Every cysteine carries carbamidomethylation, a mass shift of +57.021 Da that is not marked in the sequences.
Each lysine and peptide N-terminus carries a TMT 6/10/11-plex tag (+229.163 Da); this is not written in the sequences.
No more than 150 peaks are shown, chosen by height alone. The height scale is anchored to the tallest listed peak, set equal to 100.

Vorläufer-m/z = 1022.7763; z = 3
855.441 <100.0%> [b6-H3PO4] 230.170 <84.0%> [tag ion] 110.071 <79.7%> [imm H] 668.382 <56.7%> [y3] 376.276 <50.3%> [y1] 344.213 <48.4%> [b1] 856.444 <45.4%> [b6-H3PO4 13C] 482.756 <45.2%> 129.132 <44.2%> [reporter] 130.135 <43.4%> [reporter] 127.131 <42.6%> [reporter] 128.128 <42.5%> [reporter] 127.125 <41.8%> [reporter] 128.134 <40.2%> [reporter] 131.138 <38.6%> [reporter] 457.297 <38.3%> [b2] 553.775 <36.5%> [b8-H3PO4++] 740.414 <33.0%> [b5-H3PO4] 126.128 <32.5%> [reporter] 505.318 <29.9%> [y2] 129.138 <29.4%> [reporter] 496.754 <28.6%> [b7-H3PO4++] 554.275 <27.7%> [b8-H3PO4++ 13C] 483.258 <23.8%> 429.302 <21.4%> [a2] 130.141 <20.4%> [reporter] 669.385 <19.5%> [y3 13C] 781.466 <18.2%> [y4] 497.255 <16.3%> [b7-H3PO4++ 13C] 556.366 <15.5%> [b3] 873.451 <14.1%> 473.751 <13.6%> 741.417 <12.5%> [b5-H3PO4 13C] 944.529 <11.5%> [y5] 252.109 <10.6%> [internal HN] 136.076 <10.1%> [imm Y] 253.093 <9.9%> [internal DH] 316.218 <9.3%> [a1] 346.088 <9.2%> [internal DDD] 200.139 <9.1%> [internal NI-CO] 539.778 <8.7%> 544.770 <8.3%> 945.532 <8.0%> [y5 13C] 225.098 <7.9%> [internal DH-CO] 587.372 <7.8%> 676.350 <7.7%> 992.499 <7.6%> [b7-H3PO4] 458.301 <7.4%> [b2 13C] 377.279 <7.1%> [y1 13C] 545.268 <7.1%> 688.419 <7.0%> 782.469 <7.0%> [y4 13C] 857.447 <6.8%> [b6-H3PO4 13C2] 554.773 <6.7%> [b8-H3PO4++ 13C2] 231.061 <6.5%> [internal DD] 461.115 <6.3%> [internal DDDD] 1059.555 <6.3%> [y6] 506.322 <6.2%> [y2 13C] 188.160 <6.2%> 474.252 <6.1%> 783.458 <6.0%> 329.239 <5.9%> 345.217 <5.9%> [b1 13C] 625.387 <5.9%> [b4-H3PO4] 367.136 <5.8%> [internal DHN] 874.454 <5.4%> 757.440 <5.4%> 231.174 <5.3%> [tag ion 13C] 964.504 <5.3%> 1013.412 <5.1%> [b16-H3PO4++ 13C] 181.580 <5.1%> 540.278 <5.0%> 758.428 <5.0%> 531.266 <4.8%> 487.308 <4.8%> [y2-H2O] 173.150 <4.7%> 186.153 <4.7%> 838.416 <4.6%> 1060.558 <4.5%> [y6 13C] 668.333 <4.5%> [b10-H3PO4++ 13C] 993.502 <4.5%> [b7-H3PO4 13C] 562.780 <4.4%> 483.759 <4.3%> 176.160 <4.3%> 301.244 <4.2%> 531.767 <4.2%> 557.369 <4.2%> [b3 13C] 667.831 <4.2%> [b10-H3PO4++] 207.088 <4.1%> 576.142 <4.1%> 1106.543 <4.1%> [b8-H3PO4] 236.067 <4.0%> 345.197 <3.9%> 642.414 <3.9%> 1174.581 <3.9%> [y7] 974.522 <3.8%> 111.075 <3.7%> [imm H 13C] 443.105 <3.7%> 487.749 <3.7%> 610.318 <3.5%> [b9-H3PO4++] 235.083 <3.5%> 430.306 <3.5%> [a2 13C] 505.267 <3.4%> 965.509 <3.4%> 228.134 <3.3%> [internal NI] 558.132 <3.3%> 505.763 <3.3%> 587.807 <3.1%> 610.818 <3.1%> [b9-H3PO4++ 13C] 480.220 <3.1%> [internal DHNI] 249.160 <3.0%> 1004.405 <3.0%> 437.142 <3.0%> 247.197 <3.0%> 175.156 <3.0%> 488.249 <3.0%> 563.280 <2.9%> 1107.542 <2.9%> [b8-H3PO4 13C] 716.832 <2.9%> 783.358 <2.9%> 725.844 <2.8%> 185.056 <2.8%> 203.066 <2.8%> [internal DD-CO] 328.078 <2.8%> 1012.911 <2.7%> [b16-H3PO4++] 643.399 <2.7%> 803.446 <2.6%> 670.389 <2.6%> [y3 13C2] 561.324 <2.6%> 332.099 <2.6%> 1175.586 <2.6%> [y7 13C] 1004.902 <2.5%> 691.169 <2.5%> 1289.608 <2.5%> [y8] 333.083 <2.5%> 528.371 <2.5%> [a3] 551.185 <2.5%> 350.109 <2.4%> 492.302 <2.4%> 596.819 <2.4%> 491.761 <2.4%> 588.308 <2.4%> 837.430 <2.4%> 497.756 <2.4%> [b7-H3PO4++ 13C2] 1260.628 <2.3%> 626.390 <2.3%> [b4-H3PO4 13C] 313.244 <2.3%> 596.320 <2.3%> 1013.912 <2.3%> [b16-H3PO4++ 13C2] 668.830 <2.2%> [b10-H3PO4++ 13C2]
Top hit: NIVS[Phospho]DDHNIDDDDDDDYIYEK, very strong, 99%
Formula: C121[13C]8H191N28[15N]2O54P; Precursor neutral mass: 3065.307 Da

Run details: This sample is of Plasmodium falciparum 3D7 origin. Experimental condition: strain: 3D7 DiCre PP7-HA:loxP; material: schizonts (saponin-lysed parasite pellet); medium: RPMI 1640 with Albumax II in human erythrocytes; extract: SMOAC phosphopeptide enrichment, basic reversed-phase fractionation; tmt channels: vehicle (DMSO) vs rapamycin-induced PP7 disruption, 5 each; fraction: fraction 4. Cleavage enzyme: trypsin. MS instrument: Orbitrap Eclipse | fragmentation: HCD.